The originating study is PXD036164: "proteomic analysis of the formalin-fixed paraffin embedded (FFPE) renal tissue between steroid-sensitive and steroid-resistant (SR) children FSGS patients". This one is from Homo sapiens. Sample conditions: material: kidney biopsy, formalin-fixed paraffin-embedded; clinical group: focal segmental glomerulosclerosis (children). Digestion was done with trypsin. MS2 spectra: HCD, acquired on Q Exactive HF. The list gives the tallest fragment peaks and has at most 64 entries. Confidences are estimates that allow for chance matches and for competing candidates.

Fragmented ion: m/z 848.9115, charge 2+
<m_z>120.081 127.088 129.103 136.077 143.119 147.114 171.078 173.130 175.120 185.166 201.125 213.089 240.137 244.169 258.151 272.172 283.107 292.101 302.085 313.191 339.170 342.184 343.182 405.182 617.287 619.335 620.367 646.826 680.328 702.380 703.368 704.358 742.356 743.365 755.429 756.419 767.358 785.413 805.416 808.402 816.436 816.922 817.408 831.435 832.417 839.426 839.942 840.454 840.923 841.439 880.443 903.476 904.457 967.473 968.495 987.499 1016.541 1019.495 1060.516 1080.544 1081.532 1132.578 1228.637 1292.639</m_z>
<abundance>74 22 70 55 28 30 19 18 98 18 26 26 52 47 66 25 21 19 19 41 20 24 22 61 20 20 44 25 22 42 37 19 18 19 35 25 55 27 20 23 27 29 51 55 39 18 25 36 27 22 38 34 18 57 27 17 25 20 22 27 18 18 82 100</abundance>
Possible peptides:
1. LSGM(+15.99)PDLSLSFM(+15.99)NPR (high)
PTMs: oxidation on M4 and oxidation on M12; Calculated monoisotopic mass: 1695.7960 Da; Error: +7.3 ppm; Intensity explained: 40%; Bond coverage: 10 of 14; Protein's organism: Homo sapiens; Neutral mass: 1695.808 Da; Residues the ladder does not order: L1-S2, P5-D6, F11-N13
Fragment ions: {"y1+": 175.120, "y2+": 272.172, "y5+": 680.328, "y6+": 767.358, "y7+": 880.443, "y8+": 967.473, "y9+": 1080.544, "y11+": 1292.639, "y11++": 646.826, "b2+": 201.125, "b3+": 258.151, "b4+": 405.182, "y8-CH4SO+": 903.476, "y11-CH4SO+": 1228.637, "b3-H2O+": 240.137, "a2+": 173.130, "int. SGM(+15.99)": 292.101, "Imm-F": 120.081}